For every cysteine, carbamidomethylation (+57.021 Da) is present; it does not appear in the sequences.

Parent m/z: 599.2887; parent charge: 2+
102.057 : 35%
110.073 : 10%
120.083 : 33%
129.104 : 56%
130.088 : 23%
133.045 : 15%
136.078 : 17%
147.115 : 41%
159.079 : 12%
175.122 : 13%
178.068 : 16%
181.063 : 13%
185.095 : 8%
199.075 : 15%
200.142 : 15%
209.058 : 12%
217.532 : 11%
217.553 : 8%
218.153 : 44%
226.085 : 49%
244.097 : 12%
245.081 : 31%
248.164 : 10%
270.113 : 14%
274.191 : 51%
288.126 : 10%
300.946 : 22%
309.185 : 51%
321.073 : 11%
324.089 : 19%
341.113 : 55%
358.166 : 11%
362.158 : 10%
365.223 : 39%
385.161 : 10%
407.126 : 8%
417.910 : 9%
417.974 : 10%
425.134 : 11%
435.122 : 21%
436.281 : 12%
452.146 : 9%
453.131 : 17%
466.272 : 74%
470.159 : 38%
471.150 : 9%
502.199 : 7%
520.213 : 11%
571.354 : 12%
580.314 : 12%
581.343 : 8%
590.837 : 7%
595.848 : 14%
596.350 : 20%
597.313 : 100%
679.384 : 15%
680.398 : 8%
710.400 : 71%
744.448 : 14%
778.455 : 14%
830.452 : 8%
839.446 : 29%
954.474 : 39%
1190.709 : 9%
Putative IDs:
1) ENDELMTFAK - 99%
Modifications: none | Chemical formula: C51H80N12O19S | Explained intensity: 56% | Protein match: Pyridoxal 5'-phosphate synthase subunit PdxS (pdxS, A0AAW8R5G0) | Residues: 179-188 | Organism: Carnobacterium divergens | Order not fixed by the main ion series: E1-N2
Peak identities: a1 = 102.057; Imm-F = 120.083; y1-H2O = 129.104; y1-NH3 = 130.088; y1 = 147.115; y2-H2O = 200.142; y2 = 218.153; b2-H2O = 226.085; b2 = 244.097; internal-DE = 245.081; b3-H2O = 341.113; internal-DEL = 358.166; y3 = 365.223; y4 = 466.272; b4-H2O = 470.159; y5 = 597.313; y6 = 710.400; y7 = 839.446; y8 = 954.474

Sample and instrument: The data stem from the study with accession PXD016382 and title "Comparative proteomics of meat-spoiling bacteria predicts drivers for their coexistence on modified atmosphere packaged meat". Sample conditions: material: bacterial cells; medium: meat simulation medium; time: exponential growth phase. Proteins were subjected to digestion with trypsin. MS2 spectra: HCD, acquired on Q Exactive HF-X.